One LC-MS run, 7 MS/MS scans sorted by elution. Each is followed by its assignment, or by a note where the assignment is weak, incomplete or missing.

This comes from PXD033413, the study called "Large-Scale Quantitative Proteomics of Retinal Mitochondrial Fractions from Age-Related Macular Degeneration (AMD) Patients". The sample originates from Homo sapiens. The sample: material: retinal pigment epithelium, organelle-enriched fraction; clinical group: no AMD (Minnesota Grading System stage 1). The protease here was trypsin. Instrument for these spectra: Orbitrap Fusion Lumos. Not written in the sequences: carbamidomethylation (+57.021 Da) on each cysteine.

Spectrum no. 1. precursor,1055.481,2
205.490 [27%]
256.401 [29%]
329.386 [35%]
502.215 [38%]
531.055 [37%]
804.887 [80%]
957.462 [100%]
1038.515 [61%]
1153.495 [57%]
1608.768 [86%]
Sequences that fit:
1. KEDEPPEQAEPEPTEAWK, probability 60%
2. anything else, probability 40%
Ion assignments:
* 957.462 = y8+
* 1608.768 = y14+
* 804.887 = y14++
* 502.215 = b4+
* 1153.495 = b10+

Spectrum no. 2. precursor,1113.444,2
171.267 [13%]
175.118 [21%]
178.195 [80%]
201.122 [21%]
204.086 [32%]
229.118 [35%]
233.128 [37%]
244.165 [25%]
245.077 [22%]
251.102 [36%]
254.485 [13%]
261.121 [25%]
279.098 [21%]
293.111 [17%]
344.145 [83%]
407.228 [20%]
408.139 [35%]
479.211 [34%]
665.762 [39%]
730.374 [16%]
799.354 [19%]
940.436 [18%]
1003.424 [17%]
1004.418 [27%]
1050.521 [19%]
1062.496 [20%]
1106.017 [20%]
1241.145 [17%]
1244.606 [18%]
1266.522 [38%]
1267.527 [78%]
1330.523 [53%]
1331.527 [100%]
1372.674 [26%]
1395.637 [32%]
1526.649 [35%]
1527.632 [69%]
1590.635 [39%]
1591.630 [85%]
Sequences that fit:
1. VEDYEPYPDDGM[+15.9949]GYGDYPK, probability 90%
Ion assignments:
* 244.165 = y2+
* 407.228 = y3+
* 799.354 = y7+
* 1003.424 = y9+
* 1330.523 = y12+
* 665.762 = y12++
* 1590.635 = y14+
* 229.118 = b2+
* 344.145 = b3+
* 1266.522 = y12-CH4SO+
* 1526.649 = y14-CH4SO+
* 201.122 = a2+
* 408.139 = internal EDY

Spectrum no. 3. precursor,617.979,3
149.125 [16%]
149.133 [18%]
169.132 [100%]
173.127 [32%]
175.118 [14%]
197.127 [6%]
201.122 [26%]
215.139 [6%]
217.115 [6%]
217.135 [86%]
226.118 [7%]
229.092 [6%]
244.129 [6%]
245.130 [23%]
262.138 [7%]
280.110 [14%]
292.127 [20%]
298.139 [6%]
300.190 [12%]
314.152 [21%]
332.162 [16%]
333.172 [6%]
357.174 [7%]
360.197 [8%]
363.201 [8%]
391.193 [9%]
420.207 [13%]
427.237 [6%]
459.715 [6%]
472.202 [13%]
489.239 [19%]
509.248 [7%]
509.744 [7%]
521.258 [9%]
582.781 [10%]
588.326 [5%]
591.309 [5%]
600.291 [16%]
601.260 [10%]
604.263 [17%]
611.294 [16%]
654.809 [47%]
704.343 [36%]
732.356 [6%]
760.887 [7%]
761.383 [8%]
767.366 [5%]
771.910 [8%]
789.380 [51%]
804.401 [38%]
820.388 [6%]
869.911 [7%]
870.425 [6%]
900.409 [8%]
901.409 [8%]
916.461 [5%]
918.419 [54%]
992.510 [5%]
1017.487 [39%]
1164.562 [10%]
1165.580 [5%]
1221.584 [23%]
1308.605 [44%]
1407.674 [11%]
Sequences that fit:
1. LMSLVSGFVEGKDEQGR, probability 99%
Ion assignments:
* 175.118 = y1+
* 360.197 = y3+
* 489.239 = y4+
* 604.263 = y5+
* 732.356 = y6+
* 789.380 = y7+
* 918.419 = y8+
* 459.715 = y8++
* 1017.487 = y9+
* 509.248 = y9++
* 1164.562 = y10+
* 582.781 = y10++
* 1221.584 = y11+
* 611.294 = y11++
* 1308.605 = y12+
* 654.809 = y12++
* 1407.674 = y13+
* 704.343 = y13++
* 760.887 = y14++
* 804.401 = y15++
* 869.911 = y16++
* 245.130 = b2+
* 332.162 = b3+
* 900.409 = y8-H2O+
* 314.152 = b3-H2O+
* 427.237 = b4-H2O+
* 217.135 = a2+
* 173.127 = internal SL-CO
* 201.122 = internal SL
* 244.129 = internal KD
* 292.127 = internal SGF
* 300.190 = internal SLV
* 391.193 = internal VSGF
* 761.383 = y14++ 13C
* 901.409 = y8-H2O+ 13C

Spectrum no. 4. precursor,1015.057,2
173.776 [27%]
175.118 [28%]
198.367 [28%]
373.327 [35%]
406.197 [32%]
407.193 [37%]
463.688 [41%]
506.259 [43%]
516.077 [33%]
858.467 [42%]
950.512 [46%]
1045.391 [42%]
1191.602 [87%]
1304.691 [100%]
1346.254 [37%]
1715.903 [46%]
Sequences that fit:
1. SILPSNLLTVCQEGTLKR, probability 60%
2. anything else, probability 40%
Ion assignments:
* 175.118 = y1+
* 1191.602 = y10+
* 1304.691 = y11+
* 1715.903 = y15+

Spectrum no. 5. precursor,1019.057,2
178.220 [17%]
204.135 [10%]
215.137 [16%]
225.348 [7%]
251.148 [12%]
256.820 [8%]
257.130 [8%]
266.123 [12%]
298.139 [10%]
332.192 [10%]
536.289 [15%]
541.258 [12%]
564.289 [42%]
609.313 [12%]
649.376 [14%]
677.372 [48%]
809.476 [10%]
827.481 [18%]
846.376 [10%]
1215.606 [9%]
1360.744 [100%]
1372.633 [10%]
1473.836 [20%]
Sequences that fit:
1. AGAVGAHLPASGLDIFGDLKK, probability 60%
2. anything else, probability 40%
Ion assignments:
* 1360.744 = y13+
* 1473.836 = y14+
* 564.289 = b7+
* 677.372 = b8+
* 609.313 = b14++
* 536.289 = a7+
* 649.376 = a8+
* 251.148 = internal HL
* 266.123 = internal GAH
* 541.258 = internal PASGLD

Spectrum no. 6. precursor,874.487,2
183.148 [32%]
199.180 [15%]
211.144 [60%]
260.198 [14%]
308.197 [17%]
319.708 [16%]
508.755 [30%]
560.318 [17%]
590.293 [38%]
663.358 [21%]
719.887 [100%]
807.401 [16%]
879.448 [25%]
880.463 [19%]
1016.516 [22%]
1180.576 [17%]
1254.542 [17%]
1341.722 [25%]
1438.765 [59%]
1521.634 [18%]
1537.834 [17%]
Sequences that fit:
1. LPVPPLQQSLDHYLK, probability 90%
Ion assignments:
* 260.198 = y2+
* 560.318 = y4+
* 1341.722 = y11+
* 1438.765 = y12+
* 719.887 = y12++
* 1537.834 = y13+
* 211.144 = b2+
* 663.358 = b12++
* 183.148 = a2+
* 308.197 = internal PPL

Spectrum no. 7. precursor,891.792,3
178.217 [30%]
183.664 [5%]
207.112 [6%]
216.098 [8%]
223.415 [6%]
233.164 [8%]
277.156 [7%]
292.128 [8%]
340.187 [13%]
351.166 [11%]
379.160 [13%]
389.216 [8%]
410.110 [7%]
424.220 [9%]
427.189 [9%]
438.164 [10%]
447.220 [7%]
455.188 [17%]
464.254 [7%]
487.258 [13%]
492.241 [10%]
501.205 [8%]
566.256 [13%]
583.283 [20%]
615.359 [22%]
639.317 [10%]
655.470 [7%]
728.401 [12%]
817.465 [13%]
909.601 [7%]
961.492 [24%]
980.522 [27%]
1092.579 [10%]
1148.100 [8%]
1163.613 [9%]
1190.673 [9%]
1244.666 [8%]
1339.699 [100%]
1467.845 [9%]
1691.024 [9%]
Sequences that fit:
1. SGAYLFLPDGNAKPYVYTTPPFVR, probability 90%
Ion assignments:
* 615.359 = y5+
* 817.465 = y7+
* 980.522 = y8+
* 1339.699 = y11+
* 961.492 = y17++
* 1148.100 = y20++
* 216.098 = b3+
* 379.160 = b4+
* 492.241 = b5+
* 639.317 = b6+
* 351.166 = a4+
* 277.156 = internal YL
* 292.128 = internal GAY
* 389.216 = internal KPY
* 424.220 = internal YLF
* 455.188 = internal PDGNA
* 583.283 = internal PDGNAK